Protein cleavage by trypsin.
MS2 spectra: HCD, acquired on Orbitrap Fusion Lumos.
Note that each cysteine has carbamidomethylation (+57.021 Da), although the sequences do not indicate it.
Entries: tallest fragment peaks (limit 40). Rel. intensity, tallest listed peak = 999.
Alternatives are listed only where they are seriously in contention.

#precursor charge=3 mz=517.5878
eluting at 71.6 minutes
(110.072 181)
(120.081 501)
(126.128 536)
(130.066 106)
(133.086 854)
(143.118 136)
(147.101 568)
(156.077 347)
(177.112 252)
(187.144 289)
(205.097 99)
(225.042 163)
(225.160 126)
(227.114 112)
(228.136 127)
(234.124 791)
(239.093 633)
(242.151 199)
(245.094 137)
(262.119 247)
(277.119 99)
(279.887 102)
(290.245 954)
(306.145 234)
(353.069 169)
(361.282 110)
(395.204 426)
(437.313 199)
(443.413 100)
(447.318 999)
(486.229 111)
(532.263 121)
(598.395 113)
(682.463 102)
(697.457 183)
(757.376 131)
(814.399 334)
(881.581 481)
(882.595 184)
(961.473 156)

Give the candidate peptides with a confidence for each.
NFTLNFGPQHPAAH
P(correct): 0.99

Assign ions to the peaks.
110.072 is imm. H | 120.081 is imm. F | 156.077 is y1 | 227.114 is y2 | 234.124 is a2 | 245.094 is b2-NH3 | 262.119 is b2 | 395.204 is y4 | 532.263 is y5 | 757.376 is y7 | 814.399 is y8 | 961.473 is y9

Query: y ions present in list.
y1, y2, y4, y5, y7, y8 and y9.

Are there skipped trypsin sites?
No missed sites.

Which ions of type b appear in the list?
b2.